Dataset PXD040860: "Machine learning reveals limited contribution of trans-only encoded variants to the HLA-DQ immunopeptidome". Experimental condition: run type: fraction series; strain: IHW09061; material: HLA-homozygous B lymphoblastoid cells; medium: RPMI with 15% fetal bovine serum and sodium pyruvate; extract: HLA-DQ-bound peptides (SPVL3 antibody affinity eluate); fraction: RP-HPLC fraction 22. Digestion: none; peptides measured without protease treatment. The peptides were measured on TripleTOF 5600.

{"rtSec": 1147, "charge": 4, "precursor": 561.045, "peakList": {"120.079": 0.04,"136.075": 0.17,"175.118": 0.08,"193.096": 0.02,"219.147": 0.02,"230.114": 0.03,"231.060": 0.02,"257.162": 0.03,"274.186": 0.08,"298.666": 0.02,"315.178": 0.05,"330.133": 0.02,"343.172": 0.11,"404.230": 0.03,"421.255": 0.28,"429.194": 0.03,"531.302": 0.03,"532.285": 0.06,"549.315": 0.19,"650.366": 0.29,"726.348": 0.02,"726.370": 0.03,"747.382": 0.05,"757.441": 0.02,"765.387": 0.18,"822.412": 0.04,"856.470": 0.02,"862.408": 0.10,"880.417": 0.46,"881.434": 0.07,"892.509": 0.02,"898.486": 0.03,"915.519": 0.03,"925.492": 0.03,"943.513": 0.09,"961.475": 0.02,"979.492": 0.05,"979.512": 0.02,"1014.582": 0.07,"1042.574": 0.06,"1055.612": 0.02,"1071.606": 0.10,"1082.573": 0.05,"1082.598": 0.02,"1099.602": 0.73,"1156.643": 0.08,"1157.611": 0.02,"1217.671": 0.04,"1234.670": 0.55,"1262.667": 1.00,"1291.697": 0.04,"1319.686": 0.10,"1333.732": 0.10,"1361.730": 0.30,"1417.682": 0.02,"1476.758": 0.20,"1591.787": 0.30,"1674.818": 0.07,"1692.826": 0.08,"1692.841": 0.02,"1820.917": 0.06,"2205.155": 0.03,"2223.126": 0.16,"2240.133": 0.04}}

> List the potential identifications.
RGEPRFISVGYVDDTQFVR (confident)

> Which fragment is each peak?
120.079 imm F
136.075 imm Y
175.118 y1
230.114 internal-TQ
231.060 internal-DD
257.162 y2-NH3
274.186 y2
298.666 b5(2+)
315.178 b8(3+)
330.133 internal-VDD
343.172 b3
404.230 y3-NH3
421.255 y3
531.302 y4-H2O
532.285 y4-NH3
549.315 y4
650.366 y5
726.370 b6-NH3
747.382 y6-H2O
765.387 y6
856.470 b7
862.408 y7-H2O
880.417 y7
881.434 y7+i
915.519 a8
925.492 b8-H2O
943.513 b8
961.475 y8-H2O
979.492 y8
1014.582 a9
1042.574 b9
1071.606 a10
1082.573 b10-NH3
1099.602 b10
1234.670 a11
1262.667 b11
1333.732 a12
1361.730 b12
1476.758 b13
1591.787 b14
1674.818 b15-H2O
1692.841 b15
1820.917 b16

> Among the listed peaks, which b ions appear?
b3, b5, b7, b8, b9, b10, b11, b12, b13, b14, b15 and b16.